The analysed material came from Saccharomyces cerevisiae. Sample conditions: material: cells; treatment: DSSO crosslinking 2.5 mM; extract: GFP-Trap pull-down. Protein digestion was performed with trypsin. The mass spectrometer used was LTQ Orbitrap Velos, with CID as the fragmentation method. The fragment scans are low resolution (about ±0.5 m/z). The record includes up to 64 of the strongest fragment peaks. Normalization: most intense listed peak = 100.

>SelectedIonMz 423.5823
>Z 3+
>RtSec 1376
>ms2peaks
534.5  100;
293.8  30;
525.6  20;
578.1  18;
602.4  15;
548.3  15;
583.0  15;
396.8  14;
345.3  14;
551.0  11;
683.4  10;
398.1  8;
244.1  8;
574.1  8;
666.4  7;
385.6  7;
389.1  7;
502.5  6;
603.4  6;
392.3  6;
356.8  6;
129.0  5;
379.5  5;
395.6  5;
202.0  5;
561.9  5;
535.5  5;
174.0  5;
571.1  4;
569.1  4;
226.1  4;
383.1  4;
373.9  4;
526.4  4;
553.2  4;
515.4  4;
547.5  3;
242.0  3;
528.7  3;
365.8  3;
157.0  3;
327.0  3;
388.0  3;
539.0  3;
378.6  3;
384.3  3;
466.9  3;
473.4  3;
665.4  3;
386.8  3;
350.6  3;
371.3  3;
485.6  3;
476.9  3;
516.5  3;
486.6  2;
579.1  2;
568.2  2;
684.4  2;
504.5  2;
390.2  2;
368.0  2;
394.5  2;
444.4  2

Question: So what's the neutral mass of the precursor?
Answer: The calculation (m/z − 1.00728) × 3 returns 1267.725 Da.

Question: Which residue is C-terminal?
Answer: The residue is lysine (K).

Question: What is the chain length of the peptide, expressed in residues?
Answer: 11 residues in total.

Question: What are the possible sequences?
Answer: NSPIRDIKPTK - near certain, 98%

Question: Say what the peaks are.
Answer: b2 = 202.0, y5^2 = 293.8, y3 = 345.3, y4 = 473.4, y9-18^2 = 525.6, y9^2 = 534.5, y10^2 = 578.1, b6 = 683.4, b6 M+1 = 684.4

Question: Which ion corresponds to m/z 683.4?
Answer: The signal at m/z 683.4 corresponds to b6, namely the first 6 residues (NSPIRD), charge 1+.

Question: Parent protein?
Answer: Recyclin-1 (RCY1, P39531), residues 678 to 688.